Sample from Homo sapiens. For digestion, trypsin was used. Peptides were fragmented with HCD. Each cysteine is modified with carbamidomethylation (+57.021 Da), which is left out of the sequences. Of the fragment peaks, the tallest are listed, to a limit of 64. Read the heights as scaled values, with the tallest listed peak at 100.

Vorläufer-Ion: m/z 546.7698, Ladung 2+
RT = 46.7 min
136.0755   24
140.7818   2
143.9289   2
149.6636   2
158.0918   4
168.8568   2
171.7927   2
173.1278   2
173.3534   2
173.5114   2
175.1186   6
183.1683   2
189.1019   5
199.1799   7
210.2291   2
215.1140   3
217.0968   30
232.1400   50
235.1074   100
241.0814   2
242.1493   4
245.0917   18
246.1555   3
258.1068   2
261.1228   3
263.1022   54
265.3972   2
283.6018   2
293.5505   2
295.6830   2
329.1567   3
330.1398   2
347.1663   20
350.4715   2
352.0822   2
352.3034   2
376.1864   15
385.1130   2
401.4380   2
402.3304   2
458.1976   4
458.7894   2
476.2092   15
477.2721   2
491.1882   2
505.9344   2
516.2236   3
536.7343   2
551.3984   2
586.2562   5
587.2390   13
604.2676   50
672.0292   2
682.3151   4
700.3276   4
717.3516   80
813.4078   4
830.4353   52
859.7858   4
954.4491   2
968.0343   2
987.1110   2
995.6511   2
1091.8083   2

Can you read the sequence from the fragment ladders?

Converting the precursor at m/z 546.7698 (2+) to neutral mass gives 1091.525 Da.

y series, C-terminal end first, starting from the mass of water plus a proton (19.018):
y1 175.1186: +156.1008 = R
y2 232.1400: +57.0214 = G
y3 347.1663: +115.0263 = D
y4 476.2092: +129.0429 = E
y5 604.2676: +128.0584 = Q
y6 717.3516: +113.0840 = L/I
y7 830.4353: +113.0837 = L/I
The gap from the last y ion to the whole peptide (MH+) is 262.10, which corresponds to possibly D + F, or M + M (order not shown)

Reading the b ions from the N-terminus, with a proton (1.007) as the start:
b2 263.1022: +262.0949 = possibly D + F, or M + M (order not shown)
b3 376.1864: +113.0842 = L/I

Putting the steps together: (262.0949 Da)LLQEDGR. This is not a full sequence. I and L are not distinguished.

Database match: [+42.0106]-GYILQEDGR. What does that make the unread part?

262.0949 Da is [+42.0106]-GY, whose residues add up to 262.095.
The peptide's calculated mass is 1091.525 Da.

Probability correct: 99%
Peak annotations: y1 175.1186; y2 232.1400; y3 347.1663; y4 476.2092; y5 604.2676; y6 717.3516; y7 830.4353; b2 263.1022; b3 376.1864; y1-NH3 158.0918; y2-NH3 215.1140; y3-H2O 329.1567; y3-NH3 330.1398; y4-H2O 458.1976; y5-H2O 586.2562; y5-NH3 587.2390; y6-NH3 700.3276; y7-NH3 813.4078; b2-H2O 245.0917; a2 235.1074; internal LQ 242.1493; internal QE 258.1068; Y immonium 136.0755